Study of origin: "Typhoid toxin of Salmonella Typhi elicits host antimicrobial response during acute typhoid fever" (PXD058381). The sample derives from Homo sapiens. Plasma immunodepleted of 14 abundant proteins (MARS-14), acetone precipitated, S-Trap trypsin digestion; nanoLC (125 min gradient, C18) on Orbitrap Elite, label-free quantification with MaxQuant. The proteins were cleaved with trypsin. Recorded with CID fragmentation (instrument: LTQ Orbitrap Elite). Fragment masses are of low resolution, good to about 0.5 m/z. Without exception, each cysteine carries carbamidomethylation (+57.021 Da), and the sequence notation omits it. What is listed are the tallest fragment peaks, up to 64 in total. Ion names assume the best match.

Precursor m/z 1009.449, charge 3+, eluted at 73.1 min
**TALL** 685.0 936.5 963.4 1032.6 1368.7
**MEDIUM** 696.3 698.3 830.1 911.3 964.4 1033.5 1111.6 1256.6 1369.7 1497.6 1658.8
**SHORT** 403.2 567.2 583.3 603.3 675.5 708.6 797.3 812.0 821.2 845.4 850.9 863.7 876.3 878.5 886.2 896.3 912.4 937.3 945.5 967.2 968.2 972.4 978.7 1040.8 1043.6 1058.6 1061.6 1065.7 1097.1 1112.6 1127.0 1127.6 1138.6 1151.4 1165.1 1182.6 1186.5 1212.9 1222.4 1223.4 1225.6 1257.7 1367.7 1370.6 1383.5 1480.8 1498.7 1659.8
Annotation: y_4 583.3; y_5 +D 698.3; y_6 +V 797.3; y_7 +N 911.3; y_9 +TV 1111.6; y_11 +PC 1368.7; y_11 2+ 685.0; y_12 +E 1497.6; y_14 2+ +CL 886.2; y_17 2+ +PPV 1032.6; y_20 2+ +WSS 1212.9; b_5 603.3; b_7 +WS 876.3; b_8 +S 963.4; b_11 +PPV 1256.6; b_12 2+ +C 708.6; b_14 +LE 1658.8; b_14 2+ 830.1; b_15 2+ +P 878.5; b_18 2+ +CTV 1058.6; b_20 2+ +NV 1165.1; b_21 2+ +D 1222.4; y_3-NH3 403.2; b_8-H2O 945.5; y_7 M+1 912.4; b_8 M+1 964.4; y_9 M+1 1112.6; b_11 M+1 1257.7; y_12 M+1 1498.7; b_14 M+1 1659.8
Possible identities:
- CEQGKWSSPPVCLEPCTVNVDYMNR	secure, 99%
Mods: only the fixed ones
Calculated monoisotopic mass: 3025.3191 Da
Explained intensity: 60%
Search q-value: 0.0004
Protein: Coagulation factor XIII B chain (F13B, P05160)
Protein's organism: Homo sapiens
Neutral mass: 3025.325 Da
Residues whose order the peaks leave open: C1-K5, W6-S7, P9-V11, T17-V18, Y22-R25